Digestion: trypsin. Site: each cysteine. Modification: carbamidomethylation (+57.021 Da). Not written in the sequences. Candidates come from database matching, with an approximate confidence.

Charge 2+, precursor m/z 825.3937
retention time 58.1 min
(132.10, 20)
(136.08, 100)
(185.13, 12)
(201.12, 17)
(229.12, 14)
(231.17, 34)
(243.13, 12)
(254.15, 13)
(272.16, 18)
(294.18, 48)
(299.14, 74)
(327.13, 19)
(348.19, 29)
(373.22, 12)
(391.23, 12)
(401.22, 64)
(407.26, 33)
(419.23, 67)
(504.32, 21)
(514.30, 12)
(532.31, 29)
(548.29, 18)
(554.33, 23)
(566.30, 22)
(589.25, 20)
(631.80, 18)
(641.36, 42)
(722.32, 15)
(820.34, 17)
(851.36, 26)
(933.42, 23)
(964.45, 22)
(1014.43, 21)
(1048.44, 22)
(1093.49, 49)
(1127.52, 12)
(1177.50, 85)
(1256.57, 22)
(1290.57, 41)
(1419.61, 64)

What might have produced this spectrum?
YYGGNQHIDEIEVL, probability 99%

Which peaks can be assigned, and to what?
132.10 y1; 136.08 imm. Y; 201.12 int. ID-CO; 229.12 int. ID; 231.17 y2; 243.13 int. EI; 299.14 a2; 327.13 b2; 548.29 y9^2; 589.25 b10^2; 820.34 b7; 933.42 b8; 1048.44 b9; 1177.50 b10; 1290.57 b11; 1419.61 b12

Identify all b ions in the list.
b2, b7, b8, b9, b10, b11 and b12.

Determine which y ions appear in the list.
y1, y2 and y9.

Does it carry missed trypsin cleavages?
No.

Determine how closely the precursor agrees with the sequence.
That is an error of -0.3 ppm, since the calculated m/z is 825.3939.